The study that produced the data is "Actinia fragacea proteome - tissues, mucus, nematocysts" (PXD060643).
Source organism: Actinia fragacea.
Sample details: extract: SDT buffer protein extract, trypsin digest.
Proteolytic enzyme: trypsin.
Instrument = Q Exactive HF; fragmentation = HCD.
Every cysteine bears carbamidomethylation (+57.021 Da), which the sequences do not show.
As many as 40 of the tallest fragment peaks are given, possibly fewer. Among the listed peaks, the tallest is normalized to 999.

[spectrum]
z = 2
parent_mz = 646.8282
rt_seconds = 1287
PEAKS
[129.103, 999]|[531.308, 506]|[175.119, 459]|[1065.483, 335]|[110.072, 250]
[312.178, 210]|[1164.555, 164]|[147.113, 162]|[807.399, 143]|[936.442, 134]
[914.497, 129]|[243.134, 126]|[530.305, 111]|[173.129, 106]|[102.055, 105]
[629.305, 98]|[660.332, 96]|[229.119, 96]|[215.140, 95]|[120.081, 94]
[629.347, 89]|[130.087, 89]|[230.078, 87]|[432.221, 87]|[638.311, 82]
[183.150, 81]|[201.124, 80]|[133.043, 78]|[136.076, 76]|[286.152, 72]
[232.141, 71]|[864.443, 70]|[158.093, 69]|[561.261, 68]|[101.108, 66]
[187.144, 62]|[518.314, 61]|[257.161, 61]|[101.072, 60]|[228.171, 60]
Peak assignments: 101.108: a1, 102.055: imm(E), 120.081: imm(F), 158.093: y1-NH3, 175.119: y1, 228.171: b2, 232.141: y2, 432.221: y4, 561.261: y5, 638.311: precursor-NH3²⁺, 660.332: y6, 807.399: y7, 936.442: y8, 1065.483: y9, 1164.555: y10
Top candidate: KVEEFVEAEGR (confidence 0.99)
Modifications: none | Elemental formula: C56H89N15O20 | Monoisotopic mass: 1291.6408 Da | Explained intensity: 35% | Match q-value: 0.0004